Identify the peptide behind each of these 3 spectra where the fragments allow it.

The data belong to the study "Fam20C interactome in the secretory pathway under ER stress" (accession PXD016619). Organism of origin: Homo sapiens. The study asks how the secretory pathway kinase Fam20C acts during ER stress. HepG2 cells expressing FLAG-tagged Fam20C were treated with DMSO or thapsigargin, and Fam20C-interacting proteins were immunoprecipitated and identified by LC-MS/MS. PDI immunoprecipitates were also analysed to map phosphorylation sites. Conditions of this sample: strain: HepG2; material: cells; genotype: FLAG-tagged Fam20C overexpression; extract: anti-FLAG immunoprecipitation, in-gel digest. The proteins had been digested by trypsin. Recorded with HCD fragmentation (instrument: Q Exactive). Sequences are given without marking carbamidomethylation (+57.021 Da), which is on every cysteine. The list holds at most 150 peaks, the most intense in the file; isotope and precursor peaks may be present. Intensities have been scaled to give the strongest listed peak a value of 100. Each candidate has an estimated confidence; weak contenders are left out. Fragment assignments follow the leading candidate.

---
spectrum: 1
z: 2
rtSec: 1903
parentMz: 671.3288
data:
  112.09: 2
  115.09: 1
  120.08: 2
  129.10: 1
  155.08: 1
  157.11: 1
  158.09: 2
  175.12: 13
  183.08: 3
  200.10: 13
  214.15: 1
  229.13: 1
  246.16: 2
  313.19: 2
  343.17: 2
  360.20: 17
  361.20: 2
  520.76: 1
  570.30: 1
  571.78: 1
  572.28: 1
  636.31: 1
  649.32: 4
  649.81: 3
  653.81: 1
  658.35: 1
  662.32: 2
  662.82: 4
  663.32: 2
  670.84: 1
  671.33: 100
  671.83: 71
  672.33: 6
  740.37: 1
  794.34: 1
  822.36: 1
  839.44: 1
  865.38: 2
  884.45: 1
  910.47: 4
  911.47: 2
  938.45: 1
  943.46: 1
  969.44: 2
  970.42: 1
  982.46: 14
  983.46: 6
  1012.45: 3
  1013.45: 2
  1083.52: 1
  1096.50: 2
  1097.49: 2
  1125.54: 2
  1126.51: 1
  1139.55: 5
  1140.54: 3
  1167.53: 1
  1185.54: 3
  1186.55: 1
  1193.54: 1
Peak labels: 175.12 y1, 246.16 y2, 360.20 y3, 571.78 y10++, 200.10 b2, 313.19 b3, 982.46 b9, 1096.50 b10, 1167.53 b11, 157.11 y1-H2O, 158.09 y1-NH3, 229.13 y2-NH3, 343.17 y3-NH3, 794.34 y7-NH3, 865.38 y8-NH3, 1012.45 y9-NH3, 1125.54 y10-NH3, 183.08 b2-NH3, 1139.55 a11, 662.32 parent-H2O++, 662.82 parent-NH3++, 671.33 parent++, 112.09 imm R-NH3, 120.08 imm F, 361.20 y3 isotope, 572.28 y10++ isotope, 663.32 parent-NH3++ isotope, 671.83 parent++ isotope, 672.33 parent++ 2nd isotope, 983.46 b9 isotope, 1013.45 y9-NH3 isotope
Proposed peptides:
- AQIFANTVDNAR, carrying a sodium ion in place of a proton (+21.982 Da) at an undetermined site [possible, 40%]
Precursor neutral mass: 1340.643 Da

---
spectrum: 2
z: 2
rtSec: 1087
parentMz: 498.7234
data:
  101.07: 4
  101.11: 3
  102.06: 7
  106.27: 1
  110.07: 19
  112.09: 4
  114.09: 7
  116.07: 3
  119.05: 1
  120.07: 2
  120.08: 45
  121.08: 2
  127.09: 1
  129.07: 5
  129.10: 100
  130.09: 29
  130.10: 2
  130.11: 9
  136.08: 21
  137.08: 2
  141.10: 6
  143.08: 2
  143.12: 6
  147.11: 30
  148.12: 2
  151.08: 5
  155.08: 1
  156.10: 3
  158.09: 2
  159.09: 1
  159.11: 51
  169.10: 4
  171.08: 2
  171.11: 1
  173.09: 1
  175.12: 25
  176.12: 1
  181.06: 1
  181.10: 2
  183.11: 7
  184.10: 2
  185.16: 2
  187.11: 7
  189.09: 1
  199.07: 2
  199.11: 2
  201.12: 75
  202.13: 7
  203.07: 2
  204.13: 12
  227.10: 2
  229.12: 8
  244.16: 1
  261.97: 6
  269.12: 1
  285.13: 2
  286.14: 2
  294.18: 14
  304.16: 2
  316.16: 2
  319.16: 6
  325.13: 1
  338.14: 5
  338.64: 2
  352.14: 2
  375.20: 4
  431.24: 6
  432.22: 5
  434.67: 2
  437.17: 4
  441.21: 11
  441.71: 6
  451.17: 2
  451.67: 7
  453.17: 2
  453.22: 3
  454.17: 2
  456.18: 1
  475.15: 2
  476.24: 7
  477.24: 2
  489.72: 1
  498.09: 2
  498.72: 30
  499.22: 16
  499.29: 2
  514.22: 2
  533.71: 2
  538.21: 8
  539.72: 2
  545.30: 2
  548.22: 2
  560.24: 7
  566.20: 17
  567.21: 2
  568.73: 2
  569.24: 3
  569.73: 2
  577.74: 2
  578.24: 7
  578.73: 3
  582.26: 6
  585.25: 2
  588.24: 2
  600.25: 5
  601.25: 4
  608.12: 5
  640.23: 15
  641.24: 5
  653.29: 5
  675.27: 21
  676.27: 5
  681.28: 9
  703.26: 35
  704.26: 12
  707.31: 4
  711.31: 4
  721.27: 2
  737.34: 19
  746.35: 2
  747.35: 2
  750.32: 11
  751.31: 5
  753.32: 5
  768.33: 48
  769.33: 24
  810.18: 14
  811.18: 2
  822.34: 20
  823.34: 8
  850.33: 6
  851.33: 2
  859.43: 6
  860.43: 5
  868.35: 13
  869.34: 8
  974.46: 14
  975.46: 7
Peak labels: 147.11 y1, 294.18 y2, 431.24 y3, 711.31 y5, 768.33 y6, 441.21 y7++, 229.12 b2, 566.20 b5, 703.26 b6, 352.14 b6++, 850.33 b7, 129.10 y1-H2O, 130.09 y1-NH3, 750.32 y6-H2O, 751.31 y6-NH3, 201.12 a2, 538.21 a5, 675.27 a6, 822.34 a7, 489.72 parent-H2O++, 498.72 parent++, 475.15 int. GE[Cation:Na]EH, 101.11 imm K, 102.06 imm E, 110.07 imm H, 120.08 imm F, 121.08 imm F isotope, 130.11 y1-H2O isotope, 148.12 y1 isotope, 202.13 a2 isotope, 441.71 y7++ isotope, 499.22 parent++ isotope, 567.21 b5 isotope, 676.27 a6 isotope, 704.26 b6 isotope, 769.33 y6 isotope, 823.34 a7 isotope
Proposed peptides:
- DLGEEHFK with a sodium ion in place of a proton (+21.982 Da) (unlocalised) [probable, 90%]
From protein: Albumin (ALB, P02769) | Precursor neutral mass: 995.432 Da

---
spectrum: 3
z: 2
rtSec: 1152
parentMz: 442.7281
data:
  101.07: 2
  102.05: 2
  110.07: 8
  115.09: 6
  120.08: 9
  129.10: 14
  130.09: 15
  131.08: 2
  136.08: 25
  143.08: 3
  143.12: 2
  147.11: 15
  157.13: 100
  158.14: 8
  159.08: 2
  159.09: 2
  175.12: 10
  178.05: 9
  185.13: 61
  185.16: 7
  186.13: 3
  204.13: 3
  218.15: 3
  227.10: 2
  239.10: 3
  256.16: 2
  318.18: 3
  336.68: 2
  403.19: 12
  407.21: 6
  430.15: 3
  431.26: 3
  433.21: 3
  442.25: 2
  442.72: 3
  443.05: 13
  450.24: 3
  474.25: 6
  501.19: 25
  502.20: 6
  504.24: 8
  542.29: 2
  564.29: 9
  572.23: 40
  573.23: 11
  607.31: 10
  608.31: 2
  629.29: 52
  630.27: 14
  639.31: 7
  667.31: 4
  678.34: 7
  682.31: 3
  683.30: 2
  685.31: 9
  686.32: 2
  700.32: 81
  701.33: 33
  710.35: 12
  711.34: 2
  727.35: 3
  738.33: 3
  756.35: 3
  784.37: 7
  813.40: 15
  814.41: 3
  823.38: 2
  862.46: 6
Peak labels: 147.11 y1, 218.15 y2, 629.29 y5, 700.32 y6, 813.40 y7, 407.21 y7++, 185.13 b2, 256.16 b3, 504.24 b5, 667.31 b6, 738.33 b7, 129.10 y1-H2O, 130.09 y1-NH3, 682.31 y6-H2O, 683.30 y6-NH3, 157.13 a2, 639.31 a6, 442.72 parent++, 433.21 int. LAPE[Cation:Na], 136.08 imm Y, 158.14 a2 isotope, 186.13 b2 isotope, 701.33 y6 isotope, 814.41 y7 isotope
Proposed peptides:
- ALAPEYAK + a sodium ion in place of a proton (+21.982 Da) (site open) [probable, 90%]
From protein: Protein disulfide-isomerase (P4HB, P07237) | Precursor neutral mass: 883.442 Da